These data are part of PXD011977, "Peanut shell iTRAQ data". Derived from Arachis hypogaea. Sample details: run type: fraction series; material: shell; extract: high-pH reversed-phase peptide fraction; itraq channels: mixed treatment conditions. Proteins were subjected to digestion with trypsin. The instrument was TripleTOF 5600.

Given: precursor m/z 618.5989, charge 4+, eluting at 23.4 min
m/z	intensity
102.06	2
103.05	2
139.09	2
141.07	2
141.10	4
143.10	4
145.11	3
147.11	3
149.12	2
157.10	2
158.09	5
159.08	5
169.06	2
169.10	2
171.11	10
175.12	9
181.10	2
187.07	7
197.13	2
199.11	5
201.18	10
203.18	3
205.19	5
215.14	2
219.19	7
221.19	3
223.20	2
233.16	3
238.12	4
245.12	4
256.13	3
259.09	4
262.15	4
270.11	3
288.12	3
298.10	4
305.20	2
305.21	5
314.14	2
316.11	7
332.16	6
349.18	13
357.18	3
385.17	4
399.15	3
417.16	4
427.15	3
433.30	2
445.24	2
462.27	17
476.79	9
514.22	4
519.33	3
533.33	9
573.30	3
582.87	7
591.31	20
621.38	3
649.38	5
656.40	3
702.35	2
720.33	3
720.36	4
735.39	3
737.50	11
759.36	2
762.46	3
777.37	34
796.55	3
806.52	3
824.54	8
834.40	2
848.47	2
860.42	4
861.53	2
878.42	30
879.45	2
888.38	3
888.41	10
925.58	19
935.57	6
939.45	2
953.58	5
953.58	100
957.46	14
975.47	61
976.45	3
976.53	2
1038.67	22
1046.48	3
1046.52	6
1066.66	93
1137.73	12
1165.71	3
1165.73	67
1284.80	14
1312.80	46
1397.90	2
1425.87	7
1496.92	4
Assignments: Imm-E at 102.06, internal-TG-H2O at 141.07, y1-NH3 at 158.09, internal-TG at 159.08, internal-GE-H2O at 169.06, internal-AP at 169.10, internal-PT-CO at 171.11, y1 at 175.12, internal-PT-H2O at 181.10, internal-GE at 187.07, internal-PT at 199.11, internal-PTG-H2O at 238.12, y2-NH3 at 245.12, internal-PTG at 256.13, internal-EE at 259.09, y2 at 262.15, internal-TGE-H2O at 270.11, internal-TGE at 288.12, internal-GEE-H2O at 298.10, internal-GEE at 316.11, y3-NH3 at 332.16, y3 at 349.18, internal-PTGE at 385.17, internal-TGEE at 417.16, y4-NH3 at 445.24, y4 at 462.27, internal-PTGEE at 514.22, y5-H2O at 573.30, y5 at 591.31, y6-H2O at 702.35, y6 at 720.36, b1 at 737.50, y7-H2O at 759.36, y7 at 777.37, a2 at 796.55, b2-H2O at 806.52, b2 at 824.54, y8-H2O at 860.42, y8 at 878.42, a3 at 925.58, b3-H2O at 935.57, b3 at 953.58, y9-H2O at 957.46, y9 at 975.47, y10 at 1046.52, b4 at 1066.66, b5 at 1165.73, b6 at 1312.80, a7 at 1397.90, b7 at 1425.87, b8 at 1496.92
Candidate peptides:
  [iTRAQ8plex]-K[iTRAQ8plex]SEIVFIAPTGEEISSR	high
Molecular formula: C96[13C]14H183N27[15N]2O34; Calculated monoisotopic mass: 2470.3893 Da; Precursor error: -9.2 ppm; Intensity explained: 76%; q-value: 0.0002; Taxon: Arachis hypogaea; Stretches of unproven order: none